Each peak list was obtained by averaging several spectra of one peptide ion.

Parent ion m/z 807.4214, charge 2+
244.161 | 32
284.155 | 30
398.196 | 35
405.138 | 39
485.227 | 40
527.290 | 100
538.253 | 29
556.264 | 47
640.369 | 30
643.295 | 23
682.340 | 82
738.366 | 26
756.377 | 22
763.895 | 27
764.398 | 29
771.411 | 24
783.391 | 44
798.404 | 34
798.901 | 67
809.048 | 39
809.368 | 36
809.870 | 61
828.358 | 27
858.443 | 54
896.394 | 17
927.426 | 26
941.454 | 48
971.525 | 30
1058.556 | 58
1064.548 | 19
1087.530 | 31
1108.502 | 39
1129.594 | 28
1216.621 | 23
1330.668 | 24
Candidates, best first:
- SPVNSASLSMLPWPK: secure
Molecular formula: C73H116N18O21S | Monoisotopic mass: 1612.8283 Da | Matched intensity: 64%
Matched peaks: 244.161 y2+, 284.155 b3+, 398.196 b4+, 485.227 b5+, 527.290 y4+, 538.253 b6-H2O+, 556.264 b6+, 640.369 y5+, 643.295 b7+, 738.366 b8-H2O+, 756.377 b8+, 763.895 y14++, 764.398 y14++ 13C, 771.411 y6+, 798.404 precursor-H2O++, 798.901 precursor-NH3++, 858.443 y7+, 971.525 y8+, 1058.556 y9+, 1087.530 b11+, 1129.594 y10+, 1216.621 y11+, 1330.668 y12+

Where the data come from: The sample comes from Zea mays. Fragmentation by CID.